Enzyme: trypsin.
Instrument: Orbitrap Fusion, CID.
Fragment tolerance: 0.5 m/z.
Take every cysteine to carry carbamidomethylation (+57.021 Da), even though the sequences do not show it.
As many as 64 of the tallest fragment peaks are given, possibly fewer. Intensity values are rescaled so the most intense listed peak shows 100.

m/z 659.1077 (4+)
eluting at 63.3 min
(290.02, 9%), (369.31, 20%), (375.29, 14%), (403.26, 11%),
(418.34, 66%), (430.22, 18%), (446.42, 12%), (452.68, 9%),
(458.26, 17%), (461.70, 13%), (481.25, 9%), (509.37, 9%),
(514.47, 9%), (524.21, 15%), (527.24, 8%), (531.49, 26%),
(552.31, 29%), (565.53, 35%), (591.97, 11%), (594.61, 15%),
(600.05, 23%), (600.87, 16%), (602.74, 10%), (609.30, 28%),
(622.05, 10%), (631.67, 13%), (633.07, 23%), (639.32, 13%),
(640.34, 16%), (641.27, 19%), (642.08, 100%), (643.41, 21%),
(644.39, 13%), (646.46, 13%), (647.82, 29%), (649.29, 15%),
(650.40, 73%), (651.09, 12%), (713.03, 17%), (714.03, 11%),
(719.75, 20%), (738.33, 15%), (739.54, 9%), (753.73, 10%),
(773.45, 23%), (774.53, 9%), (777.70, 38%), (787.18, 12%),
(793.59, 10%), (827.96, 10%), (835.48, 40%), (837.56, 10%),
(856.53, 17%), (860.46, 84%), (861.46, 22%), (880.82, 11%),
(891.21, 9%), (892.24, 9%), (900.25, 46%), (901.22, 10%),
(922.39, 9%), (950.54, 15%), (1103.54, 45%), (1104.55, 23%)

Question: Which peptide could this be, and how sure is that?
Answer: RIDEELNKLSILETGSPEYAVTR
ID confidence: 99%
Runners-up: none in contention

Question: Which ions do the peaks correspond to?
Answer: 375.29 is y(3)+ | 446.42 is y(4)+ | 609.30 is y(5)+ | 738.33 is y(6)+ | 835.48 is y(7)+ | 418.34 is y(7)++ | 922.39 is y(8)+ | 514.47 is b(4)+ | 643.41 is b(5)+ | 600.05 is b(10)++ | 713.03 is b(12)++ | 777.70 is b(13)++ | 827.96 is b(14)++ | 856.53 is b(15)++ | 900.25 is b(16)++

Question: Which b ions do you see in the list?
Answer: b4, b5, b10, b12, b13, b14, b15 and b16.

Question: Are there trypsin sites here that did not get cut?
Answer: Missed sites: 2, after R1 and K8.

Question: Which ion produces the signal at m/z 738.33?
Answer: The m/z 738.33 peak is y(6)+, meaning the last 6 residues (EYAVTR), charge 1+.

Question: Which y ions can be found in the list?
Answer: y3, y4, y5, y6, y7 and y8.